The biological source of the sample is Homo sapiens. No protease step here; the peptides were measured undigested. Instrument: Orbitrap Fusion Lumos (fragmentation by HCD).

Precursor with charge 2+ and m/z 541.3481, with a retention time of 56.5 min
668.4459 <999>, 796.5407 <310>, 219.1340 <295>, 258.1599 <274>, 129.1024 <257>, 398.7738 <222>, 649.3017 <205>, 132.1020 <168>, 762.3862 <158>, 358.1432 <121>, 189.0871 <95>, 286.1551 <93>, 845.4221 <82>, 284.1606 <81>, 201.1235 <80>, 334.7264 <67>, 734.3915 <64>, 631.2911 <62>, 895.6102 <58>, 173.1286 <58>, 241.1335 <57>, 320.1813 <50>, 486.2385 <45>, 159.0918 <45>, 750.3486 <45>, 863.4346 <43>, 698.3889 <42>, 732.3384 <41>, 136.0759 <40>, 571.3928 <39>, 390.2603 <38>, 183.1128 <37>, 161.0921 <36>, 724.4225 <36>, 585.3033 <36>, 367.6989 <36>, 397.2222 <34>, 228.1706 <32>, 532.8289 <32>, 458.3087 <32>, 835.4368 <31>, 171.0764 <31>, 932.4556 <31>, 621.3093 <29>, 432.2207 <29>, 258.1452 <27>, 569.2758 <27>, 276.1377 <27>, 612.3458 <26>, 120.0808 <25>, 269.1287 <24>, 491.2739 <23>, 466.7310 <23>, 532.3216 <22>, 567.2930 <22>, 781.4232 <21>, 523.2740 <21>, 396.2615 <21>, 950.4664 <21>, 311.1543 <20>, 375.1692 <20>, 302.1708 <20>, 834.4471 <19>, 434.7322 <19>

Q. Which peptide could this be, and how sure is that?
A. WVKPIIIGR - 0.99

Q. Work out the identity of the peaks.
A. {"458.3087": "y4", "571.3928": "y5", "668.4459": "y6", "334.7264": "y6^2+", "796.5407": "y7", "398.7738": "y7^2+", "895.6102": "y8", "286.1551": "b2", "390.2603": "y7-NH3^2+", "397.2222": "b3-NH3", "258.1599": "a2", "532.8289": "p-NH3^2+", "228.1706": "internal VK", "159.0918": "immonium W"}

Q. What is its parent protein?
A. Isocitrate dehydrogenase [NADP] cytoplasmic (IDH1, O75874), residues 124 to 132.